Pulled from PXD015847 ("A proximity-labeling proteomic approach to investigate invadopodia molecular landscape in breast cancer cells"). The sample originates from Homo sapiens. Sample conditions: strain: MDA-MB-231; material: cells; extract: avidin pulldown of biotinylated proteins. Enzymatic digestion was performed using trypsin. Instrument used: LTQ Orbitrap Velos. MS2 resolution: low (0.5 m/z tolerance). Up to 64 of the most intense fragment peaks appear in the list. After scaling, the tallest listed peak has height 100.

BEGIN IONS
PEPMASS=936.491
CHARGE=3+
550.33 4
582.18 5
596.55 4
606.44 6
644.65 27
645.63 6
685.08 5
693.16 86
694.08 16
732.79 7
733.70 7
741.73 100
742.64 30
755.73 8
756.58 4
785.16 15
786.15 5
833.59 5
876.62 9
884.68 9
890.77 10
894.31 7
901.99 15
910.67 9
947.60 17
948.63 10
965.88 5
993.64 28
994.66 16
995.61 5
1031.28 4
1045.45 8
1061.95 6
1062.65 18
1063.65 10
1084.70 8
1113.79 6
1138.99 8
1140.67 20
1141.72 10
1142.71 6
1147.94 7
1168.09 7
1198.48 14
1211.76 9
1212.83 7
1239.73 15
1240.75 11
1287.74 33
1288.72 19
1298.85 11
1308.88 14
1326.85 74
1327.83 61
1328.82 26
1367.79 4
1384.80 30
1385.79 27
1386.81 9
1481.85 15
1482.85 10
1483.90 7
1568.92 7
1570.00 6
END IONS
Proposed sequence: [Formyl]-QVAVRPQSVFVSPPPKDNNLSC[Carbamidomethyl]ALR 80%
Matched peaks: y13++ 741.73; y12++ 693.16; b12 1326.85; b12 iso1 1327.83; y11 1287.74; y12 1384.80; b9 993.64; y11++ 644.65; y12 iso1 1385.79; b10 1140.67; y11 iso1 1288.72; y9 1062.65; y8 947.60; b9 iso1 994.66; y13 1481.85; y14++ 785.16; b11 1239.73; b11 iso1 1240.75; y8 iso1 948.63; y9 iso1 1063.65; b10 iso1 1141.72; y13 iso1 1482.85; a11 1211.76; y24+++ 884.68; b8-H2O 876.62; y14 1568.92; y14 iso1 1570.00; y20++ 1113.79; y5 606.44; y7 833.59; y12-NH3 1367.79